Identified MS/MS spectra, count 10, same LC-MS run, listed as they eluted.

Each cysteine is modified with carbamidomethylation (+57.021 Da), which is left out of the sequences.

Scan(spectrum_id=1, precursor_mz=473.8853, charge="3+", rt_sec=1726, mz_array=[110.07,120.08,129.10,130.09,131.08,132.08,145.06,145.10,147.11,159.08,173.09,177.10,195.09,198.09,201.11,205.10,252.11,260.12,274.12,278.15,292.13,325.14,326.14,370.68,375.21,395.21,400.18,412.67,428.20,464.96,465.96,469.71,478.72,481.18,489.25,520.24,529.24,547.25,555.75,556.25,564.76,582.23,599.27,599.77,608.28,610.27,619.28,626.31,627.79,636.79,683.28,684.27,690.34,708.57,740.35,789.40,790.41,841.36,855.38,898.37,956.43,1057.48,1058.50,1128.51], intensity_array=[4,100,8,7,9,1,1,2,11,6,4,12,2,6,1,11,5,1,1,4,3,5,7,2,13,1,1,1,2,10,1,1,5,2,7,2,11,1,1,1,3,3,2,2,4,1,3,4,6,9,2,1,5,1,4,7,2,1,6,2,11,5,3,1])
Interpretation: FGSATTDNHNPMK (0.99)
Monoisotopic mass: 1418.6249 Da
Mass error: +6.5 ppm
Matched intensity: 81%
Cleavages seen: 12 of 12
Protein: mRNA export factor RAE1 (RAE1, P78406)
Position in protein: 18-30
Peak annotations:
mz,ion
110.07,imm. H
120.08,imm. F
129.10,y1-H2O+
130.09,y1-NH3+
131.08,SA-CO internal
145.06,GS internal
145.10,AT-CO internal
147.11,y1+
159.08,SA internal
173.09,AT internal
177.10,a2+
205.10,b2+
252.11,NH internal
260.12,SAT internal
274.12,b3-H2O+
278.15,y2+
292.13,b3+
370.68,y6++
375.21,y3+
428.20,y7++
469.71,y8-H2O++
478.72,y8++
481.18,DNHN internal
489.25,y4+
520.24,y9-H2O++
529.24,y9++
547.25,b6-H2O+
555.75,y10-H2O++
556.25,y10-NH3++
564.76,y10++
599.27,y11-H2O++
599.77,y11-NH3++
608.28,y11++
626.31,y5+
627.79,y12-H2O++
636.79,y12++
740.35,y6+
855.38,y7+
956.43,y8+
1057.48,y9+
1128.51,y10+

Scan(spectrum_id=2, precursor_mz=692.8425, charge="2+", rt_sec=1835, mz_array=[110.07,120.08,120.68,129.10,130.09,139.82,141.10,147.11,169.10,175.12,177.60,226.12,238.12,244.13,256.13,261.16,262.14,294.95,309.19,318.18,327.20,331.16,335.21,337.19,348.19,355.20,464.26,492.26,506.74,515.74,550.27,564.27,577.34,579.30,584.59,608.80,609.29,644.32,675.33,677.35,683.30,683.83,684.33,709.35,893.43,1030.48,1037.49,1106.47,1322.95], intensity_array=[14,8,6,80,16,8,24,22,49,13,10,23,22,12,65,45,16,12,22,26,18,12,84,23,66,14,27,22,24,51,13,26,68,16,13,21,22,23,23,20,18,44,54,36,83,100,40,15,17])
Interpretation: PASVHSEITDSNK (0.99)
Monoisotopic mass: 1383.6630 Da
Mass error: +5.4 ppm
Matched intensity: 69%
Cleavages seen: 11 of 12
Protein: Angiogenic factor with G patch and FHA domains 1 (AGGF1, Q8N302)
Position in protein: 610-622
Peak annotations:
mz,ion
110.07,imm. H
129.10,y1-H2O+
130.09,y1-NH3+
141.10,a2+
147.11,y1+
169.10,b2+
238.12,b3-H2O+
244.13,y2-NH3+
256.13,b3+
261.16,y2+
327.20,a4+
331.16,y3-NH3+
337.19,b4-H2O+
348.19,y3+
355.20,b4+
464.26,a5+
492.26,b5+
506.74,y9-H2O++
515.74,y9++
564.27,y5+
579.30,b6+
608.80,y11++
644.32,y12++
677.35,y6+
683.83,parent-H2O++
684.33,parent-NH3++
893.43,y8+
1030.48,y9+
1037.49,b10+

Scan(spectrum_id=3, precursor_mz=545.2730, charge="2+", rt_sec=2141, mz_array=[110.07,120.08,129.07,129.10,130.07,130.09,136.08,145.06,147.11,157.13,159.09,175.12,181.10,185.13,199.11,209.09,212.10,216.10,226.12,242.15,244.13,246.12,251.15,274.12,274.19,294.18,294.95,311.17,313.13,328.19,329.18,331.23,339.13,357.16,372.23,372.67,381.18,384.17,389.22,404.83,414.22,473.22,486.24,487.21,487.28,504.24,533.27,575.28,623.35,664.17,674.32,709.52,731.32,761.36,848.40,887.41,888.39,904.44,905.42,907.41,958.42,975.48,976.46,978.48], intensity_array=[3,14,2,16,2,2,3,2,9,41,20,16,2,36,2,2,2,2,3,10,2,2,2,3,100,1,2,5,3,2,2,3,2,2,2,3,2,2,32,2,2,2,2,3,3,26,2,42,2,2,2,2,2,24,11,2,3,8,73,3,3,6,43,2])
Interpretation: IAGSWAN[+0.9840]DVR (0.99)
Monoisotopic mass: 1088.5251 Da
Mass error: +5.8 ppm
Matched intensity: 79%
Cleavages seen: 9 of 9
Protein: mRNA export factor RAE1 (RAE1, P78406)
Position in protein: 58-67
Peak annotations:
mz,ion
129.07,AG internal
145.06,GS internal
157.13,a2+
159.09,imm. W
175.12,y1+
185.13,b2+
216.10,AGS internal
242.15,b3+
246.12,SW-CO internal
274.12,SW internal
274.19,y2+
311.17,b4-H2O+
329.18,b4+
372.67,y6-NH3++
381.18,y6++
389.22,y3+
504.24,y4+
575.28,y5+
761.36,y6+
848.40,y7+
887.41,y8-H2O+
888.39,y8-NH3+
905.42,y8+
976.46,y9+

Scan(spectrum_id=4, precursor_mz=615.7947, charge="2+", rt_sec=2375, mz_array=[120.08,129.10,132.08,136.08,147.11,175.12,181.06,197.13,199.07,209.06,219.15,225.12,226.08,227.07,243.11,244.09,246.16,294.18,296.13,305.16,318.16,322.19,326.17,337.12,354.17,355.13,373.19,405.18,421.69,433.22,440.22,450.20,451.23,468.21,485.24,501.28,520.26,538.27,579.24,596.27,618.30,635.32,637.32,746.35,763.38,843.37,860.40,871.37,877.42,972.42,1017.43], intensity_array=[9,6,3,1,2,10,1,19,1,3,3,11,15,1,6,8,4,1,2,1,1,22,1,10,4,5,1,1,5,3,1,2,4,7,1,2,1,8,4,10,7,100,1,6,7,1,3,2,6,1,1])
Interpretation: [-17.0265]-QLENQPSEFR (0.99)
Monoisotopic mass: 1229.5677 Da
Mass error: +5.8 ppm
Matched intensity: 81%
Cleavages seen: 8 of 9
Protein: mRNA export factor RAE1 (RAE1, P78406)
Position in protein: 196-205
Peak annotations:
mz,ion
120.08,imm. F
175.12,y1+
197.13,a2+
225.12,b2+
226.08,EN-H2O internal
243.11,NQ internal
244.09,EN internal
305.16,y2-NH3+
318.16,y5++
322.19,y2+
326.17,a3+
354.17,b3+
373.19,y6-H2O++
433.22,y3-H2O+
440.22,a4+
450.20,b4-H2O+
451.23,y3+
468.21,b4+
485.24,LENQ internal
520.26,y4-H2O+
538.27,y4+
579.24,b5-NH3+
596.27,b5+
635.32,y5+
746.35,y6-NH3+
763.38,y6+
860.40,y7-NH3+
877.42,y7+

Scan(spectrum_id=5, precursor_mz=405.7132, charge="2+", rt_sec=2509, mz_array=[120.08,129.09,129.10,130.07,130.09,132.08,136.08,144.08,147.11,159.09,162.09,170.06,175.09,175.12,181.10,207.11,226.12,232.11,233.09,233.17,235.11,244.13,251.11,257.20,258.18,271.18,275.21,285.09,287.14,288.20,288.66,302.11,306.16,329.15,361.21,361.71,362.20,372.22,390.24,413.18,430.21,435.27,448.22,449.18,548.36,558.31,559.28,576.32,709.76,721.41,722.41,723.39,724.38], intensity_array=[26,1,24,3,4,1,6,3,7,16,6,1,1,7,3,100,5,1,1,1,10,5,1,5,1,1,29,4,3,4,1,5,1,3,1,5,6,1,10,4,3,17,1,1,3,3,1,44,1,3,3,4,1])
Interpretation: SFWDKK (0.98)
Monoisotopic mass: 809.4072 Da
Mass error: +5.7 ppm
Matched intensity: 75%
Cleavages seen: 5 of 5
Protein: Cyclic nucleotide-binding domain-containing protein 2 (CNBD2, Q96M20)
Position in protein: 60-65
Peak annotations:
mz,ion
120.08,imm. F
129.10,y1-H2O+
130.09,y1-NH3+
147.11,y1+
159.09,imm. W
207.11,a2+
235.11,b2+
244.13,DK internal
257.20,y2-H2O+
258.18,y2-NH3+
275.21,y2+
288.66,y4++
302.11,WD internal
362.20,y5++
372.22,y3-H2O+
390.24,y3+
430.21,WDK internal
449.18,FWD internal
576.32,y4+
723.39,y5+

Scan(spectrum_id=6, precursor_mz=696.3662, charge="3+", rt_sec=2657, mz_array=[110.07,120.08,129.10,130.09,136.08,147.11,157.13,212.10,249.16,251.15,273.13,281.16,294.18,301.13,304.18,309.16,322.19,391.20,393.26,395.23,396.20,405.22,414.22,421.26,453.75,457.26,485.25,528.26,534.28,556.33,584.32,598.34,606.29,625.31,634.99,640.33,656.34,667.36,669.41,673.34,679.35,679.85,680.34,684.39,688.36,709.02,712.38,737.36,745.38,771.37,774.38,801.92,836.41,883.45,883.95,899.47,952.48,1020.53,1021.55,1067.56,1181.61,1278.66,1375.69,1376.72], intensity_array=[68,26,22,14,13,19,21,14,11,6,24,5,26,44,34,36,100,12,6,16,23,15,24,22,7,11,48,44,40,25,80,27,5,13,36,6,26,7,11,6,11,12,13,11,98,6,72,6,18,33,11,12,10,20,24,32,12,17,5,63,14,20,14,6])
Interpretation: AIHYINPPNPAKDNFTFK (0.99)
Monoisotopic mass: 2086.0636 Da
Mass error: +6.3 ppm
Matched intensity: 83%
Cleavages seen: 14 of 17
Protein: mRNA export factor RAE1 (RAE1, P78406)
Position in protein: 241-258
Peak annotations:
mz,ion
110.07,imm. H
120.08,imm. F
129.10,y1-H2O+
130.09,y1-NH3+
136.08,imm. Y
147.11,y1+
157.13,a2+
212.10,NP internal
251.15,IH internal
273.13,HY-CO internal
294.18,y2+
301.13,HY internal
304.18,b3-H2O+
309.16,NPP internal
322.19,b3+
391.20,YIN internal
395.23,y3+
405.22,b7++
414.22,IHY internal
453.75,b8++
457.26,a4+
485.25,b4+
528.26,HYIN internal
534.28,y9++
598.34,b5+
634.99,y16+++
656.34,y5+
679.35,y12-H2O++
679.85,y12-NH3++
680.34,y12-NH3++ iso1
684.39,a6+
688.36,y12++
712.38,b6+
745.38,y13++
771.37,y6+
801.92,y14++
883.45,y15++
883.95,y15++ iso1
899.47,y7+
952.48,y8-H2O+
1020.53,b9+
1067.56,y9+
1181.61,y10+
1278.66,y11+
1375.69,y12+

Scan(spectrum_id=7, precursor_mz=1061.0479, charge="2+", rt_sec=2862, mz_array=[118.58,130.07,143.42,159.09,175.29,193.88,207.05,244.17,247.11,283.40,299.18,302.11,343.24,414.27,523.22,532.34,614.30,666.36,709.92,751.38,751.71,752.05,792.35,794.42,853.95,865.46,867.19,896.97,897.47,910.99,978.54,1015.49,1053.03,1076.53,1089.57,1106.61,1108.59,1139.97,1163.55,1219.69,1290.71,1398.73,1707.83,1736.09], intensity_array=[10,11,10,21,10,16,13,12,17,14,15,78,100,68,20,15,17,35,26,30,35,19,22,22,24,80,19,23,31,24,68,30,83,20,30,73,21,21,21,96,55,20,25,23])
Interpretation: WDLSSNQAIQIAQHDAPVK (0.99)
Monoisotopic mass: 2120.0651 Da
Mass error: +7.6 ppm
Matched intensity: 57%
Cleavages seen: 11 of 18
Protein: mRNA export factor RAE1 (RAE1, P78406)
Position in protein: 113-131
Peak annotations:
mz,ion
159.09,imm. W
302.11,b2+
343.24,y3+
414.27,y4+
666.36,y6+
794.42,y7+
853.95,y16++
865.46,y8+
978.54,y9+
1015.49,b9+
1089.57,y10-NH3+
1106.61,y10+
1219.69,y11+
1290.71,y12+
1707.83,b15+

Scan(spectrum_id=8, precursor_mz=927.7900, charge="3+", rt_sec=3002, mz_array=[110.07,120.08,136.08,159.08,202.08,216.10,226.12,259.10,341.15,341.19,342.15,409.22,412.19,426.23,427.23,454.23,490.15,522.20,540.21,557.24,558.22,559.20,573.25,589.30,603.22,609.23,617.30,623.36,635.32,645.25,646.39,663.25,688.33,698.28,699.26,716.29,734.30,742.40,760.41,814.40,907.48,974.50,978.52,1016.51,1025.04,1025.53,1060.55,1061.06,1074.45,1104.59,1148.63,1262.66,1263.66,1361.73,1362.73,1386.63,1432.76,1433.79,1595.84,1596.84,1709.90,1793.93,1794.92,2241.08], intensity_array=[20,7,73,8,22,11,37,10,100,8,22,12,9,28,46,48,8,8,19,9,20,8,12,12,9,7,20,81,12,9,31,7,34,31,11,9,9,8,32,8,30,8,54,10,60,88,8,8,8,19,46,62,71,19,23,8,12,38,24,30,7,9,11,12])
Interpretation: SNGTNTSAPQDIYAVNGIAFHPVHGTL (0.90)
Monoisotopic mass: 2780.3518 Da
Mass error: -1.3 ppm
Matched intensity: 76%
Cleavages seen: 14 of 26
Protein: mRNA export factor RAE1 (RAE1, P78406)
Position in protein: 262-288
Peak annotations:
mz,ion
110.07,imm. H
120.08,imm. F
136.08,imm. Y
159.08,GT internal
202.08,b2+
216.10,TN internal
226.12,PQ internal
259.10,b3+
341.15,PQD internal
342.15,b4-H2O+
409.22,y4-H2O+
427.23,y4+
454.23,PQDI internal
557.24,b6-H2O+
558.22,b6-NH3+
617.30,PQDIY internal
623.36,y6+
645.25,b7-NH3+
688.33,PQDIYA internal
716.29,b8-NH3+
742.40,y7-H2O+
760.41,y7+
907.48,y8+
978.52,y9+
1016.51,y19-NH3++
1025.04,y19++
1025.53,y19++ iso1
1060.55,y20++
1148.63,y11+
1262.66,y12+
1263.66,y12+ iso1
1361.73,y13+
1362.73,y13+ iso1
1432.76,y14+
1595.84,y15+
1596.84,y15+ iso1

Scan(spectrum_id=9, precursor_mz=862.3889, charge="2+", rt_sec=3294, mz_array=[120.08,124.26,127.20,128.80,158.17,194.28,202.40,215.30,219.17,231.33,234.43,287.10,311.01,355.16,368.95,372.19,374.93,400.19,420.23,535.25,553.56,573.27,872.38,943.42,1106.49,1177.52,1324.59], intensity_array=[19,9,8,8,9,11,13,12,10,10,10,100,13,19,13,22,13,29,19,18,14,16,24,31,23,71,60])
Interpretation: N[+0.9840]GNIFAYASSYDWSK (0.85); NGN[+0.9840]IFAYASSYDWSK (0.10)
The fragments leave the site open.
Monoisotopic mass: 1722.7526 Da
Mass error: +6.2 ppm
Matched intensity: 69%
Cleavages seen: 8 of 14
Protein: mRNA export factor RAE1 (RAE1, P78406)
Position in protein: 326-340
Peak annotations under the best match:
mz,ion
120.08,imm. F
287.10,b3+
372.19,a4+
400.19,b4+
420.23,y3+
535.25,y4+
872.38,y7+
943.42,y8+
1106.49,y9+
1177.52,y10+
1324.59,y11+

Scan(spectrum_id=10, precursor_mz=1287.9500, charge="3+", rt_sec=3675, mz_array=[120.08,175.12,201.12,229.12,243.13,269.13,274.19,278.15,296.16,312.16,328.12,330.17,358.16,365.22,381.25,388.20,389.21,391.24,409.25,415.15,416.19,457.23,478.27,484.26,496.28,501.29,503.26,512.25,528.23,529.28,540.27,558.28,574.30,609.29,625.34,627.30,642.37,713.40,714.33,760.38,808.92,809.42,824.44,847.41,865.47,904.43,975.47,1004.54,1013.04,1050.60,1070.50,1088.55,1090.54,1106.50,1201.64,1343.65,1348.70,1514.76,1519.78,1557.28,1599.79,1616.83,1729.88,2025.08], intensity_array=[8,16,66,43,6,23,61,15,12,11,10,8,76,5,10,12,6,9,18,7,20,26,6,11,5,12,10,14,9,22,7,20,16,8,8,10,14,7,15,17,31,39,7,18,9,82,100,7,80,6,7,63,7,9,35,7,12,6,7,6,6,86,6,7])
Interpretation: [+42.0106]-IEVTSSPDDSIGCLSFSPPTLPGNFLIAGSWANDVR (0.90)
Monoisotopic mass: 3860.8567 Da
Mass error: -7.4 ppm
Matched intensity: 75%
Cleavages seen: 16 of 35
Protein: mRNA export factor RAE1 (RAE1, P78406)
Position in protein: 32-67
Peak annotations:
mz,ion
120.08,imm. F
175.12,y1+
201.12,VT internal
229.12,EV internal
269.13,PGN internal
274.19,y2+
278.15,PPT-H2O internal
296.16,PPT internal
312.16,EVT-H2O internal
328.12,PDD internal
330.17,EVT internal
389.21,y3+
409.25,PPTL internal
415.15,SPDD internal
416.19,PGNF internal
503.26,y4+
528.23,PDDSI internal
529.28,PGNFL internal
574.30,y5+
642.37,PGNFLI internal
760.38,y6+
808.92,y15++
809.42,y15++ iso1
847.41,y7+
865.47,y16++
904.43,y8+
975.47,y9+
1013.04,y19++
1088.55,y10+
1201.64,y11+
1348.70,y12+
1519.78,y14+
1599.79,y15-NH3+
1616.83,y15+
2025.08,y19+

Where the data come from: Organism: Homo sapiens. Method used for fragmentation: HCD.